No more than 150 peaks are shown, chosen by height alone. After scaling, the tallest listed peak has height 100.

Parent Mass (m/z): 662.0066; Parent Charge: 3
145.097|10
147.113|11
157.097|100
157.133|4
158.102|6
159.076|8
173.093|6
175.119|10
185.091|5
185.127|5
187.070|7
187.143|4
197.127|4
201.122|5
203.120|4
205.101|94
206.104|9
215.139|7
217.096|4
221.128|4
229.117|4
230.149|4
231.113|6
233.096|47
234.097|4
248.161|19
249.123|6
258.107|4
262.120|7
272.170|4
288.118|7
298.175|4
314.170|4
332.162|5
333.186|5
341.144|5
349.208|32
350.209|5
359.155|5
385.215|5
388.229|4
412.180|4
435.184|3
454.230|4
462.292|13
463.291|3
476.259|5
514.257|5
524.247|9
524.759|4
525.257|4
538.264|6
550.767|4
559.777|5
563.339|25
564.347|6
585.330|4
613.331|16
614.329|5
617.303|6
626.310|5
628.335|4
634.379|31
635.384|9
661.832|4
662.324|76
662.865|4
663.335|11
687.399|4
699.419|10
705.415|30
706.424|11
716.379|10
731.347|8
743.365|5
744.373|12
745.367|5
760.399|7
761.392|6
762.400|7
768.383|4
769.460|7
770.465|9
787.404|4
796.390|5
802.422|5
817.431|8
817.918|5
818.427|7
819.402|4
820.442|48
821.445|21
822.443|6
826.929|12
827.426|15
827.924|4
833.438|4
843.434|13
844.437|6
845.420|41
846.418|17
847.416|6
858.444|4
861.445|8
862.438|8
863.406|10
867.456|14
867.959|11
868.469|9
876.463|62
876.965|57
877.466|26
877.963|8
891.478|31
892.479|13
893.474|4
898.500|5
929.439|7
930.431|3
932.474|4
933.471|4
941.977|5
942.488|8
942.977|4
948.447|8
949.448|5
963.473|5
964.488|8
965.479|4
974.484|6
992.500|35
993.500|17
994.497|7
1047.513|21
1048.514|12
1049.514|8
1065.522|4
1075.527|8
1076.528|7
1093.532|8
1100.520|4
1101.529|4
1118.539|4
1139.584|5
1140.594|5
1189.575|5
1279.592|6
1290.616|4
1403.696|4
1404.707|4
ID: TMVERVEFTADAATLTTK (99%)
Modifications: none
Calculated monoisotopic mass: 1982.9983 Da
Precursor neutral mass: 1982.998 Da
Order not shown by the fragments: F8-T9
Ions assigned: int TA-CO = 145.097; y1 = 147.113; int AD-CO = 159.076; int TA = 173.093; int AD = 187.070; int TL-CO = 187.143; int TL-H2O = 197.127; int VE-CO = 201.122; a2 = 205.101; a2 iso1 = 206.104; int TL = 215.139; int FT-CO = 221.128; int VE = 229.117; y2-H2O = 230.149; int FT-H2O = 231.113; b2 = 233.096; b2 iso1 = 234.097; y2 = 248.161; int FT = 249.123; int ADA = 258.107; int TAD = 288.118; b3 = 332.162; y3 = 349.208; y3 iso1 = 350.209; int TADA = 359.155; int FTAD = 435.184; y4 = 462.292; y4 iso1 = 463.291; b9-H2O^2 = 538.264; y5 = 563.339; y5 iso1 = 564.347; b5 = 617.303; y12-NH3^2 = 626.310; y6 = 634.379; y6 iso1 = 635.384; y7-H2O = 687.399; y7 = 705.415; y7 iso1 = 706.424; b6 = 716.379; y14^2 = 762.400; y15-H2O^2 = 817.918; y15-H2O^2 iso1 = 818.427; y8 = 820.442; y8 iso1 = 821.445; y8 iso2 = 822.443; y15^2 = 826.929; y15^2 iso1 = 827.426; y15^2 iso2 = 827.924; b7 = 845.420; b7 iso1 = 846.418; b7 iso2 = 847.416; y16-H2O^2 = 867.456; y16-H2O^2 iso1 = 867.959; y16^2 = 876.463; y16^2 iso1 = 876.965; y16^2 iso2 = 877.466; y16^2 iso3 = 877.963; y9 = 891.478; y9 iso1 = 892.479; y17-NH3^2 = 933.471; y17^2 = 941.977; b8-H2O = 974.484; b9-H2O = 1075.527; b9-H2O iso1 = 1076.528; b9 = 1093.532; y11 = 1139.584; y11 iso1 = 1140.594; b11 = 1279.592

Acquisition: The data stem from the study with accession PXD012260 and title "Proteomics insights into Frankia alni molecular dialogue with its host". Sample: Frankia alni ACN14a. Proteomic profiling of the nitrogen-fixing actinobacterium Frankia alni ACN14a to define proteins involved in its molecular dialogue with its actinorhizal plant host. Sample conditions: strain: ACN14a. Protein digestion was performed with trypsin. MS used: Q Exactive.